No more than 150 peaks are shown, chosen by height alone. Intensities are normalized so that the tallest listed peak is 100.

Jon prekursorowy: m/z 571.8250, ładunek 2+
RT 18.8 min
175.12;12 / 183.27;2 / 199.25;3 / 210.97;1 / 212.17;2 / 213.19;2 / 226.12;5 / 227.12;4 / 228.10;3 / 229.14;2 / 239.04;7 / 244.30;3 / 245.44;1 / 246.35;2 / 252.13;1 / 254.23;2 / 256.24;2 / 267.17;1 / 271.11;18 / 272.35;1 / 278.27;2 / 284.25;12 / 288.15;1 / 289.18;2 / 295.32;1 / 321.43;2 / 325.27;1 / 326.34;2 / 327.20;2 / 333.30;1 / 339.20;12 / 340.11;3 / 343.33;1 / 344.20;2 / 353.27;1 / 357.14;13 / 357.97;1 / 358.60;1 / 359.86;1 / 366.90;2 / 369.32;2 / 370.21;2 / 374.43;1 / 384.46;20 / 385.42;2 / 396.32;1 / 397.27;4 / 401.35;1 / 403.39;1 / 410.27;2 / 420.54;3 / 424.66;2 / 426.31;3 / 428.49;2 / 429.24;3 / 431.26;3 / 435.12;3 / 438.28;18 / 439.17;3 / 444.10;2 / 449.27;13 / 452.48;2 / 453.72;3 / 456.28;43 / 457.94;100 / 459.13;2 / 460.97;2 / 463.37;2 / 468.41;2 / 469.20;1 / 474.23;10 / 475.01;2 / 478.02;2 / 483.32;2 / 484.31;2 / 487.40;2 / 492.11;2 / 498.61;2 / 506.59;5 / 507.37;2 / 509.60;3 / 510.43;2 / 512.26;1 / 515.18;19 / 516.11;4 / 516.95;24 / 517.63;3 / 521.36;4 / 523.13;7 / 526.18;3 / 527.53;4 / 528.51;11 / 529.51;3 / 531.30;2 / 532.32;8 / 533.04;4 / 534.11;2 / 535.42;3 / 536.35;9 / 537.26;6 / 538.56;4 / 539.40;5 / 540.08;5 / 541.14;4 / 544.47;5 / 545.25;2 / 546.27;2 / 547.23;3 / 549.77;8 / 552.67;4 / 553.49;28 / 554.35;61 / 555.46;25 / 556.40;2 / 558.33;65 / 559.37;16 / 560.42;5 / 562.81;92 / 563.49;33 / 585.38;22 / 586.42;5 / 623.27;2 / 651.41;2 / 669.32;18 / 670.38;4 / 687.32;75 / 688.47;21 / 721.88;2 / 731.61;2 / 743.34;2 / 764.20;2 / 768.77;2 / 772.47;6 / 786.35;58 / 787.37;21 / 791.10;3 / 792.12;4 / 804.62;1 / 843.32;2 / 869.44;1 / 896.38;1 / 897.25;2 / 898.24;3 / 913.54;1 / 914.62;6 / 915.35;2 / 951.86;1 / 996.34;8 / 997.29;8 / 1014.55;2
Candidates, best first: {"LDKVEPSQVK": "99%"}
PTMs: none | Calculated monoisotopic mass: 1141.6343 Da | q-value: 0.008 | Protein match: ATP synthase subunit alpha (atpA, A0A1M6DXS7) | Location: 536-545 | Protein's organism: Butyrivibrio fibrisolvens | Observed mass: 1141.635 Da
Labelled peaks: 558.33 -> y5; 687.32 -> y6; 786.35 -> y7; 457.94 -> y8 2+; 515.18 -> y9 2+; 357.14 -> b3; 456.28 -> b4; 585.38 -> b5; 669.32 -> y6-H2O; 339.20 -> b3-H2O; 438.28 -> b4-H2O; 562.81 -> p-H2O 2+; 357.97 -> b3 13C; 559.37 -> y5 13C; 586.42 -> b5 13C; 688.47 -> y6 13C; 787.37 -> y7 13C

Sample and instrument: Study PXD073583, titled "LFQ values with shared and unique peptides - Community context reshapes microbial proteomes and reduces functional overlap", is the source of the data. The digestion used trypsin. MS/MS fragmentation: CID. Fragment m/z values are accurate only to about 0.5.